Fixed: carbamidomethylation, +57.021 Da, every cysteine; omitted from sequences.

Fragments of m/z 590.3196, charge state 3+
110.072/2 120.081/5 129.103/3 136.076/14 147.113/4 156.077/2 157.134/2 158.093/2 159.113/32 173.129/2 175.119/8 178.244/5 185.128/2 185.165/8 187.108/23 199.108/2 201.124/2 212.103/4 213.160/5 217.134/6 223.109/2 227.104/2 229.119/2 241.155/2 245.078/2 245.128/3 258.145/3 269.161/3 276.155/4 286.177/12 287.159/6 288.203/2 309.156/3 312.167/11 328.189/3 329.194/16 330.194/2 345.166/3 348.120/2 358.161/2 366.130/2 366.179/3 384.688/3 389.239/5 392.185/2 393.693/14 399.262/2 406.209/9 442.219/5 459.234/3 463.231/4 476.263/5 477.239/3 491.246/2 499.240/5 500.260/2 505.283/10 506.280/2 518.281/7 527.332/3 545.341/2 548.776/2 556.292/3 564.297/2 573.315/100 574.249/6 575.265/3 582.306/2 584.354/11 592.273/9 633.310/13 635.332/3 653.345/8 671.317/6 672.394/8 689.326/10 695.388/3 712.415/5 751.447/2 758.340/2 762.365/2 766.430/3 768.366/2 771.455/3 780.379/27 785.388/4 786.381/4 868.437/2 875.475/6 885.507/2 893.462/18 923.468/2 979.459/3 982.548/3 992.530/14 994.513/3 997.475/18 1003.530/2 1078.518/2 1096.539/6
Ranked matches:
1) HMLVTALQYQGPAALR | probable
Matched intensity: 12%
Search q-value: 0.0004
Precursor neutral mass: 1767.937 Da
Residues the ladder does not order: H1-T5, P12-A14
Fragment annotation:
imm. H: 110.07
imm. Y: 136.08
y1-NH3: 158.09
y1: 175.12
y2: 288.20
y5: 527.33
b5-H2O: 564.30
b5: 582.31
y6: 584.35
b6-H2O: 635.33
b6: 653.35
y7-NH3: 695.39
y7: 712.42
b7: 766.43
y8: 875.48
y9: 1003.53
Likely also present: EPHLDPPPNVVPFPGR (3+, m/z 589.98): b2 227.10, y3 329.19, y4 476.26, y5 573.32, b5 592.27, b6 689.33, y7 771.46, b7 786.38, y9 982.55, b9 997.48, b10 1096.54

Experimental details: The sample under study is from Moorella thermoacetica ATCC 39073. Sample details: strain: ATCC 39073. Digestion was done with trypsin. Instrument: Orbitrap Fusion Lumos, HCD.